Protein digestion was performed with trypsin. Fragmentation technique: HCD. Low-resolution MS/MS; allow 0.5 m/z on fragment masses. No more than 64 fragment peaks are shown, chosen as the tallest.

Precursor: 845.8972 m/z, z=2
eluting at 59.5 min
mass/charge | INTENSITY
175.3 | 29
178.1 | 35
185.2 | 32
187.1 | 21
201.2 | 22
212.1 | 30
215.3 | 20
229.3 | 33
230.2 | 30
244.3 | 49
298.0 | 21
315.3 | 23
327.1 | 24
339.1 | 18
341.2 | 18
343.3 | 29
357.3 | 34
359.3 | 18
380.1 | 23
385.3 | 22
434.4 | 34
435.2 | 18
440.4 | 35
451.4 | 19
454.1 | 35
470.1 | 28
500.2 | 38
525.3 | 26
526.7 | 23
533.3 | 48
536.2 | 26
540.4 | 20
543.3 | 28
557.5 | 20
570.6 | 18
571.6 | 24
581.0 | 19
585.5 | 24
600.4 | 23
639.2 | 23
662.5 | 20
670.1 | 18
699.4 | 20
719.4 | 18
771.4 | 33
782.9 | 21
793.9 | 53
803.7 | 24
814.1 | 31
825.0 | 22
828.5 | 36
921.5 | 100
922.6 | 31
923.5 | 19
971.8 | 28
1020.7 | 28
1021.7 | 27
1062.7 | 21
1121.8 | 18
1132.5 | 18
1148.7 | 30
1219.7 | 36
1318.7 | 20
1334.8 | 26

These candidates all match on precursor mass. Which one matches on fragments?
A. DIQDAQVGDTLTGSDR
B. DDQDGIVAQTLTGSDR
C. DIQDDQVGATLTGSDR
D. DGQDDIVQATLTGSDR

Pick A, DIQDAQVGDTLTGSDR. b and y ion matches: 10 for A, 5 for B, 7 for C and 3 for D.

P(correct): 99%
Annotated peaks: 175.3: y1, 434.4: y4, 921.5: y9, 1020.7: y10, 1148.7: y11, 1219.7: y12, 1334.8: y13, 229.3: b2, 357.3: b3, 543.3: b5, 359.3: y3-H2O, 525.3: b5-H2O, 201.2: a2, 922.6: y9 isotope